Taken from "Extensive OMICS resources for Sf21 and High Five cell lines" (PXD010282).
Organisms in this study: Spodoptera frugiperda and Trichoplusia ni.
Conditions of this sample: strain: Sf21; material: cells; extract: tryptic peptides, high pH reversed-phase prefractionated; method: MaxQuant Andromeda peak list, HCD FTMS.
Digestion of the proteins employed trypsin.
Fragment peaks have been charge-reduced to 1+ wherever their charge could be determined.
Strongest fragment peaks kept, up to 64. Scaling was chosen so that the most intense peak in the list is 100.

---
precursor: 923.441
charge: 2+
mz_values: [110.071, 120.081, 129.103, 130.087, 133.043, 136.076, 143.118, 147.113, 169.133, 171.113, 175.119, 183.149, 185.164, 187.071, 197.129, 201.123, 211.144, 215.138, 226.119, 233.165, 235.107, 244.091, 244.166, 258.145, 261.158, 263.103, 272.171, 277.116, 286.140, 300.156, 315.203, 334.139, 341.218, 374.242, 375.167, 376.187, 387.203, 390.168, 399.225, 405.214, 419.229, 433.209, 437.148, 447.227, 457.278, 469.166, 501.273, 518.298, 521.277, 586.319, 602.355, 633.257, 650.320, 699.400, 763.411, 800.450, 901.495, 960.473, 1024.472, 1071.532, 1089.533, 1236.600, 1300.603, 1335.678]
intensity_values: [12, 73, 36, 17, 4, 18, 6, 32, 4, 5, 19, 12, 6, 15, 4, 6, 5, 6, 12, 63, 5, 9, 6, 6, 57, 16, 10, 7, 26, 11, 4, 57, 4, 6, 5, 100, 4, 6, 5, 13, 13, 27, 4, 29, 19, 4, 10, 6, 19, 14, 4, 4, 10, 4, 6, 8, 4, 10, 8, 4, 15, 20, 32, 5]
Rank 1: IFDAVFEC[Carbamidomethyl]TLEM[Oxidation]INK, firm
Calculated monoisotopic mass: 1844.8689 Da
Residues the ladder does not order: I1-F2, F6-E7, C8-T9, I13-N14
Matched peaks: F immonium at 120.081, y1-H2O at 129.103, y1-NH3 at 130.087, C(cam) immonium at 133.043, AV-CO internal at 143.118, y1 at 147.113, AV internal at 171.113, DA internal at 187.071, TL-H2O internal at 197.129, TL internal at 215.138, a2 at 233.165, FD-CO internal at 235.107, b2 at 261.158, FD internal at 263.103, DAV internal at 286.140, FDA internal at 334.139, y3 at 374.242, b3 at 376.187, LEM[Oxidation] internal at 390.168, a4 at 419.229, FDAV internal at 433.209, FEC[Carbamidomethyl] internal at 437.148, b4 at 447.227, y4-CH4SO at 457.278, y4 at 521.277, y5-CH4SO at 586.319, y5 at 650.320, y6 at 763.411, y7-CH4SO at 800.450, y8 at 1024.472, y9-CH4SO at 1089.533, y10-CH4SO at 1236.600, y10 at 1300.603